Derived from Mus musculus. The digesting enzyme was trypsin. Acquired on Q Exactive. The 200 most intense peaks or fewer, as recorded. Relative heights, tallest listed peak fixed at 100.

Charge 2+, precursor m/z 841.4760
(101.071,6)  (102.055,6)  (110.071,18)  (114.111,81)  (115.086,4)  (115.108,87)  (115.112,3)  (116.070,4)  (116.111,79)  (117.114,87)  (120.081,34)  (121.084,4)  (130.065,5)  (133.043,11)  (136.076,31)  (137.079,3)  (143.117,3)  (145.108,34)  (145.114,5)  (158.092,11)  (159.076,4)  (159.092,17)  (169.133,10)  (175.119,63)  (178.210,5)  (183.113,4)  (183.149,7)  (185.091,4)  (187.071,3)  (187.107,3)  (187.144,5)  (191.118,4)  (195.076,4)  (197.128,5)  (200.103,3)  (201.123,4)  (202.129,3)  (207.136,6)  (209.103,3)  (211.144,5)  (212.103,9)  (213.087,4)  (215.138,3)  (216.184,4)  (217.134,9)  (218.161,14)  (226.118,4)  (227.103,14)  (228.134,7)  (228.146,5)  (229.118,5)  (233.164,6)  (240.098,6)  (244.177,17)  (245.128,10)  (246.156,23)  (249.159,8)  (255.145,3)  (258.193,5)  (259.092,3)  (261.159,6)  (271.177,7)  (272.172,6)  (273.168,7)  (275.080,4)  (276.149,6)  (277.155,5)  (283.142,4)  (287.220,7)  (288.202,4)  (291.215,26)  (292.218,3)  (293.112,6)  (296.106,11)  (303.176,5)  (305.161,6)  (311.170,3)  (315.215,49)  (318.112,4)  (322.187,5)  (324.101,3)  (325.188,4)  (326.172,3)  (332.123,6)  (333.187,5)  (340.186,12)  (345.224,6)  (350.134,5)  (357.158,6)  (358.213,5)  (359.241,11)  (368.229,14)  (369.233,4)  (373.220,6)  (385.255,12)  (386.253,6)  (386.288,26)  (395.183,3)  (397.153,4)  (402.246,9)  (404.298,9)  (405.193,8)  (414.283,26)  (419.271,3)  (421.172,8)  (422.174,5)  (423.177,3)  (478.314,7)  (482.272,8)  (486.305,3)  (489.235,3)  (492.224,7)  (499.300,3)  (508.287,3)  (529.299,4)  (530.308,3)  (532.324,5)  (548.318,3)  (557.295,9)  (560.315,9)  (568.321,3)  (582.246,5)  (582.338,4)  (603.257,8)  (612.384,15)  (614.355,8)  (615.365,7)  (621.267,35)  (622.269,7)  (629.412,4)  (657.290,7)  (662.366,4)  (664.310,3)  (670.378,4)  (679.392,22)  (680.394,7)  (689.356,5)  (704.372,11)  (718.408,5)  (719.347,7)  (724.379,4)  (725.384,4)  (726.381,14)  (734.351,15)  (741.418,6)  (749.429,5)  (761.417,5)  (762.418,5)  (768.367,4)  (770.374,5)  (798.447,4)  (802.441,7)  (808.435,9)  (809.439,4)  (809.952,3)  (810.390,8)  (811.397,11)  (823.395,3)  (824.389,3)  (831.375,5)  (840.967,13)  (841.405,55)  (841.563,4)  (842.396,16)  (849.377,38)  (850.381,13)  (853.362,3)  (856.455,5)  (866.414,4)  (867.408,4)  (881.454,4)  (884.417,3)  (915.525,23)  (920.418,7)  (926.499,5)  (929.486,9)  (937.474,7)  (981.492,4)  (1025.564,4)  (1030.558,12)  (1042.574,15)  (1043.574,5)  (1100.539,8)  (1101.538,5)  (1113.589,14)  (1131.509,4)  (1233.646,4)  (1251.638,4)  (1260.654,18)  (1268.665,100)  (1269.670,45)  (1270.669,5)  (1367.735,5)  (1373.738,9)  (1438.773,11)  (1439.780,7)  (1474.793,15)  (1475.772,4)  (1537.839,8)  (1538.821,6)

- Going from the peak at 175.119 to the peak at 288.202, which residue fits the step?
  Difference 113.083, in line with leucine or isoleucine (L/I) (residue mass 113.084).

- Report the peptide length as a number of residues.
  The peptide has 14 residues.

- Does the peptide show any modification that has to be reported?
  Yes. Reportable: an iTRAQ 4-plex tag on the N-terminus.

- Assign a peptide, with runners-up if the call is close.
    [iTRAQ4plex]-VAVPEIMGELNPLR (confidence 99%)

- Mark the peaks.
  175.119 y1
288.202 y2
385.255 y3
499.300 y4
612.384 y5
741.418 y6
798.447 y7
929.486 y8
1042.574 y9
1268.665 y11
1367.735 y12
1438.773 y13
244.177 b1
315.215 b2
414.283 b3
158.092 y1-NH3
271.177 y2-NH3
368.229 y3-NH3
482.272 y4-NH3
1251.638 y11-NH3
216.184 a1
287.220 a2
386.288 a3
318.112 internal MGE
325.188 internal LNP
326.172 internal VPE
340.186 internal PEI
657.290 internal PEIMGE
102.055 E immonium
145.108 whole tag
114.111 reporter ion
115.108 reporter ion
115.112 reporter ion
116.111 reporter ion
117.114 reporter ion
369.233 y3-NH3 13C
1043.574 y9 13C
1269.670 y11 13C
1270.669 y11 13C2
1439.780 y13 13C

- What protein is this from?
  Large ribosomal subunit protein uL1m (Mrpl1, Q99N96), residues 203 to 216.